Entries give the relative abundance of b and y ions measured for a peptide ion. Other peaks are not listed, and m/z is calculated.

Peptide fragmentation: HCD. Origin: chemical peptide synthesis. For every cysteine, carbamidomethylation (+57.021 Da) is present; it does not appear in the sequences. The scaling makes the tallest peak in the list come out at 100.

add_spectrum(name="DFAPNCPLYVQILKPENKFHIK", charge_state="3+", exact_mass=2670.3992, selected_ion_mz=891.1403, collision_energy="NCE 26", peaks={147.113: (3, "y1"), 263.103: (47, "b2"), 334.140: (15, "b3"), 397.256: (4, "y3"), 506.782: (3, "y8²⁺"), 545.235: (2, "b5"), 570.830: (4, "y9²⁺"), 705.266: (3, "b6"), 747.943: (3, "y12²⁺"), 797.477: (5, "y13²⁺"), 879.009: (4, "y14²⁺"), 984.077: (59, "y16²⁺"), 1012.557: (21, "y8"), 1064.093: (27, "y17²⁺"), 1121.114: (18, "y18²⁺"), 1140.652: (5, "y9"), 1169.641: (100, "y19²⁺"), 1205.159: (10, "y20²⁺"), 1253.736: (4, "y10"), 1366.821: (2, "y11"), 1494.879: (4, "y12")})

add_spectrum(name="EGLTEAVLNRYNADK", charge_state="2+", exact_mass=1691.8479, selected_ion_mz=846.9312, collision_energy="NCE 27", peaks={147.113: (43, "y1"), 187.071: (22, "b2"), 262.140: (42, "y2"), 300.155: (18, "b3"), 333.177: (33, "y3"), 401.203: (26, "b4"), 447.220: (27, "y4"), 530.246: (17, "b5"), 582.312: (15, "y10²⁺"), 601.283: (35, "b6"), 610.283: (19, "y5"), 646.833: (18, "y11²⁺"), 680.846: (8, "b12²⁺"), 697.357: (78, "y12²⁺"), 700.351: (30, "b7"), 716.365: (5, "b13²⁺"), 753.899: (21, "y13²⁺"), 766.384: (18, "y6"), 773.878: (16, "b14²⁺"), 782.410: (60, "y14²⁺"), 813.435: (13, "b8"), 880.427: (69, "y7"), 993.511: (100, "y8"), 1083.579: (15, "b10"), 1092.580: (66, "y9"), 1163.617: (77, "y10"), 1246.643: (13, "b11"), 1292.659: (36, "y11"), 1360.686: (28, "b12"), 1393.707: (20, "y12"), 1431.723: (20, "b13"), 1546.750: (29, "b14")})

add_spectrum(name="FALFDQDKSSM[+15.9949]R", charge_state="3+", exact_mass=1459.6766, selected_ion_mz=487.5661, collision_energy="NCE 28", peaks={175.119: (6, "y1"), 219.113: (35, "b2"), 332.197: (2, "b3"), 434.203: (5, "y7²⁺"), 491.717: (24, "y8²⁺"), 496.218: (8, "y4"), 565.251: (65, "y9²⁺"), 621.793: (100, "y10²⁺"), 624.313: (3, "y5"), 657.311: (58, "y11²⁺"), 867.399: (3, "y7"), 982.426: (6, "y8")})

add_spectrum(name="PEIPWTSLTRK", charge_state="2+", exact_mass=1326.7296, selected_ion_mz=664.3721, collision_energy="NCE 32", peaks={147.113: (3, "y1"), 227.103: (100, "b2"), 303.214: (1, "y2"), 340.187: (27, "b3"), 404.262: (1, "y3"), 437.239: (1, "b4"), 446.256: (1, "y7²⁺"), 494.782: (25, "y8²⁺"), 517.346: (2, "y4"), 551.324: (10, "y9²⁺"), 604.378: (6, "y5"), 615.846: (1, "y10²⁺"), 623.319: (1, "b5"), 705.425: (11, "y6"), 891.505: (9, "y7"), 988.557: (100, "y8"), 1101.641: (7, "y9"), 1230.684: (3, "y10")})

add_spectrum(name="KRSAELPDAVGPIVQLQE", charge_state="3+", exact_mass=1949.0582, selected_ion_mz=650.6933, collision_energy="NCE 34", peaks={148.060: (37, "y1"), 276.119: (33, "y2"), 285.203: (1, "b2"), 343.203: (4, "b6²⁺"), 372.235: (1, "b3"), 389.203: (10, "y3"), 391.730: (1, "b7²⁺"), 443.272: (1, "b4"), 449.243: (10, "b8²⁺"), 484.762: (24, "b9²⁺"), 517.262: (3, "y4"), 534.296: (17, "b10²⁺"), 562.807: (49, "b11²⁺"), 572.315: (10, "b5"), 611.333: (30, "b12²⁺"), 616.330: (1, "y5"), 667.875: (100, "b13²⁺"), 685.399: (23, "b6"), 717.409: (48, "b14²⁺"), 781.438: (38, "b15²⁺"), 782.452: (14, "b7"), 826.467: (2, "y7"), 837.981: (8, "b16²⁺"), 883.488: (2, "y8"), 897.479: (10, "b8"), 902.010: (2, "b17²⁺"), 968.516: (12, "b9"), 1067.584: (16, "b10"), 1124.606: (13, "b11"), 1334.743: (2, "b13")})

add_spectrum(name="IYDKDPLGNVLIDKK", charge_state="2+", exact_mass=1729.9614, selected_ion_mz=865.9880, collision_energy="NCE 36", peaks={147.113: (25, "y1"), 275.208: (82, "y2"), 277.155: (14, "b2"), 390.235: (33, "y3"), 392.182: (11, "b3"), 503.319: (24, "y4"), 616.403: (29, "y5"), 635.304: (63, "b5"), 670.401: (12, "y12²⁺"), 715.471: (12, "y6"), 845.440: (11, "b7"), 886.536: (27, "y8"), 999.620: (14, "y9"), 1096.672: (100, "y10"), 1115.573: (15, "b10"), 1211.699: (29, "y11")})

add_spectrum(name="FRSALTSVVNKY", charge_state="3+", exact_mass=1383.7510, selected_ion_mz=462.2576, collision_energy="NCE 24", peaks={182.081: (15, "y1"), 231.627: (2, "b4²⁺"), 262.147: (14, "y4²⁺"), 288.169: (3, "b5²⁺"), 304.177: (1, "b2"), 310.176: (19, "y2"), 311.682: (16, "y5²⁺"), 338.692: (22, "b6²⁺"), 355.198: (13, "y6²⁺"), 382.208: (9, "b7²⁺"), 391.209: (2, "b3"), 405.721: (11, "y7²⁺"), 424.219: (39, "y3"), 431.743: (5, "b8²⁺"), 462.246: (51, "b4"), 481.277: (1, "b9²⁺"), 523.287: (100, "y4"), 575.330: (40, "b5"), 602.346: (1, "b11²⁺"), 622.356: (23, "y5"), 676.378: (19, "b6"), 709.388: (24, "y6"), 763.410: (26, "b7"), 810.436: (4, "y7"), 862.478: (9, "b8"), 961.547: (1, "b9"), 1075.589: (1, "b10")})

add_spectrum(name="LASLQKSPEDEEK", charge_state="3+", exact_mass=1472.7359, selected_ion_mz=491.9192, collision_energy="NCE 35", peaks={147.113: (51, "y1"), 185.128: (74, "b2"), 203.103: (6, "y3²⁺"), 272.160: (22, "b3"), 276.155: (31, "y2"), 373.664: (18, "y6²⁺"), 405.198: (17, "y3"), 481.227: (10, "y8²⁺"), 520.225: (30, "y4"), 545.257: (19, "y9²⁺"), 601.799: (22, "y10²⁺"), 645.315: (94, "y11²⁺"), 649.268: (9, "y5"), 680.833: (68, "y12²⁺"), 746.320: (86, "y6"), 833.352: (100, "y7"), 961.447: (50, "y8"), 1089.506: (9, "y9")})

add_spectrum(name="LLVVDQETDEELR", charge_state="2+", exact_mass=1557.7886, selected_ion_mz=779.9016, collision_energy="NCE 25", peaks={175.119: (6, "y1"), 227.175: (100, "b2"), 288.203: (8, "y2"), 326.244: (68, "b3"), 417.246: (6, "y3"), 425.312: (13, "b4"), 510.236: (3, "y8²⁺"), 540.339: (9, "b5"), 546.288: (9, "y4"), 567.749: (4, "y9²⁺"), 617.283: (9, "y10²⁺"), 661.315: (11, "y5"), 666.818: (34, "y11²⁺"), 668.398: (4, "b6"), 723.360: (5, "y12²⁺"), 762.363: (29, "y6"), 797.440: (5, "b7"), 891.405: (28, "y7"), 898.488: (1, "b8"), 1013.515: (1, "b9"), 1019.464: (26, "y8"), 1134.491: (86, "y9"), 1142.558: (1, "b10"), 1233.559: (73, "y10"), 1271.600: (2, "b11"), 1332.628: (30, "y11"), 1384.684: (1, "b12"), 1445.712: (1, "y12")})

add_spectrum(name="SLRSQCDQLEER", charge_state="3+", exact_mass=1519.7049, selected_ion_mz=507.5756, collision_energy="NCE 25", peaks={175.119: (8, "y1"), 201.123: (14, "b2"), 217.106: (1, "y3²⁺"), 273.648: (8, "y4²⁺"), 286.661: (9, "b5²⁺"), 304.162: (26, "y2"), 337.677: (3, "y5²⁺"), 357.224: (12, "b3"), 366.677: (15, "b6²⁺"), 395.190: (2, "y6²⁺"), 424.190: (38, "b7²⁺"), 433.204: (100, "y3"), 444.257: (4, "b4"), 475.206: (8, "y7²⁺"), 488.219: (35, "b8²⁺"), 539.235: (1, "y8²⁺"), 544.761: (12, "b9²⁺"), 546.288: (95, "y4"), 572.315: (38, "b5"), 582.751: (1, "y9²⁺"), 609.283: (1, "b10²⁺"), 660.802: (37, "y10²⁺"), 674.347: (34, "y5"), 717.344: (3, "y11²⁺"), 732.346: (12, "b6"), 789.374: (24, "y6"), 847.373: (18, "b7"), 949.404: (8, "y7"), 975.431: (19, "b8"), 1088.515: (1, "b9")})

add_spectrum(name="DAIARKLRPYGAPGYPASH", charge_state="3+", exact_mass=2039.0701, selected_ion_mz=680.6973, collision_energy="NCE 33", peaks={156.077: (100, "y1"), 187.071: (2, "b2"), 243.109: (30, "y2"), 300.155: (1, "b3"), 314.146: (2, "y3"), 364.672: (1, "y7²⁺"), 411.199: (20, "y4"), 462.791: (4, "b8²⁺"), 621.359: (1, "b11²⁺"), 656.878: (4, "b12²⁺"), 728.336: (3, "y7"), 733.915: (14, "b14²⁺"), 815.447: (31, "b15²⁺"), 863.973: (4, "b16²⁺"), 899.492: (19, "b17²⁺"), 943.008: (13, "b18²⁺"), 1116.511: (1, "y11")})

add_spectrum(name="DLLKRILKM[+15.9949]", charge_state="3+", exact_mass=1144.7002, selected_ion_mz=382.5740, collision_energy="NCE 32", peaks={166.053: (93, "y1"), 229.118: (20, "b2"), 294.148: (22, "y2"), 313.703: (3, "b5²⁺"), 338.712: (5, "y5²⁺"), 402.760: (47, "y6²⁺"), 407.232: (8, "y3"), 459.302: (100, "y7²⁺"), 515.844: (8, "y8²⁺"), 676.417: (8, "y5"), 739.482: (3, "b6"), 804.512: (9, "y6"), 852.567: (4, "b7")})

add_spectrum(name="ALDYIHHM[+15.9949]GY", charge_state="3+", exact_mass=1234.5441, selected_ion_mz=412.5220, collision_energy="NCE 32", peaks={182.081: (79, "y1"), 185.128: (34, "b2"), 239.103: (35, "y2"), 300.155: (9, "b3"), 330.632: (13, "y5²⁺"), 386.138: (33, "y3"), 387.174: (26, "y6²⁺"), 468.705: (23, "y7²⁺"), 523.197: (98, "y4"), 526.219: (51, "y8²⁺"), 582.761: (10, "y9²⁺"), 660.256: (100, "y5"), 773.340: (38, "y6"), 936.403: (11, "y7"), 1051.430: (13, "y8")})

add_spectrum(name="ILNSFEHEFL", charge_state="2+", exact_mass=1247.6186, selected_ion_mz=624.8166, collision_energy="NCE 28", peaks={132.102: (8, "y1"), 227.175: (44, "b2"), 279.170: (6, "y2"), 341.218: (8, "b3"), 408.213: (1, "y3"), 428.250: (2, "b4"), 485.735: (4, "b8²⁺"), 511.733: (2, "y8²⁺"), 545.272: (27, "y4"), 568.275: (4, "y9²⁺"), 575.319: (1, "b5"), 674.314: (9, "y5"), 821.383: (11, "y6"), 841.420: (3, "b7"), 908.415: (25, "y7"), 970.463: (10, "b8"), 1022.458: (100, "y8"), 1117.531: (9, "b9"), 1135.542: (29, "y9")})